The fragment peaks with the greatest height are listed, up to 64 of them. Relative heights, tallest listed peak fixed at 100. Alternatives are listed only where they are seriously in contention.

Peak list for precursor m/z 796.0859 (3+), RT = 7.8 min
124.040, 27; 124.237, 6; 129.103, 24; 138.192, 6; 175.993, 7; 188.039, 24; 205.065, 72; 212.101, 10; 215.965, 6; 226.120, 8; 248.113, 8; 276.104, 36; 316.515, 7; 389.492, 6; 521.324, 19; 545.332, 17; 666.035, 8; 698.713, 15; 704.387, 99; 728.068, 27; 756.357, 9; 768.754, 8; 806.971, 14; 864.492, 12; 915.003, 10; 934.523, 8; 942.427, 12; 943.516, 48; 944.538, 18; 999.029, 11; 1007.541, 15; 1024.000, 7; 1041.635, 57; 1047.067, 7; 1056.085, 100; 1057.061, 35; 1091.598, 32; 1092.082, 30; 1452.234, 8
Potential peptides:
  GM(+15.99)APQGTDTAEAAKPVTAKPVTTK	probable, 90%
PTMs: oxidation on M2; Theoretical neutral mass: 2385.2210 Da; Precursor error: +6.2 ppm; From protein: Pyruvate ferredoxin/flavodoxin oxidoreductase protein (DEACI_0623, A0A8S0XV34); Species: Acididesulfobacillus acetoxydans; Residues the ladder does not order: G1-M2, T9-K14, P15-K19, P20-K24
Ion assignments: 545.332 is y5, 1041.635 is y10, 521.324 is y10++, 806.971 is y16++, 864.492 is y17++, 915.003 is y18++, 943.516 is y19++, 1007.541 is y20++, 1056.085 is y21++, 704.387 is y21+++, 1091.598 is y22++, 728.068 is y22+++, 205.065 is b2, 276.104 is b3, 129.103 is y1-H2O, 934.523 is y19-H2O++, 999.029 is y20-NH3++, 1047.067 is y21-H2O++, 226.120 is internal-PQ

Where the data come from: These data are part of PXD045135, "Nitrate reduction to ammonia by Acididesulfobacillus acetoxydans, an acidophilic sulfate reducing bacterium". Species sampled: Acididesulfobacillus acetoxydans. Recorded for this sample: strain: DSM 29876; material: cells; medium: anoxic basal medium with glycerol and yeast extract; time: mid-exponential phase; treatment: sulfate as electron acceptor (20 mM sulfate). Protease used: trypsin. Precursors were fragmented using HCD; instrument: Orbitrap Exploris 480.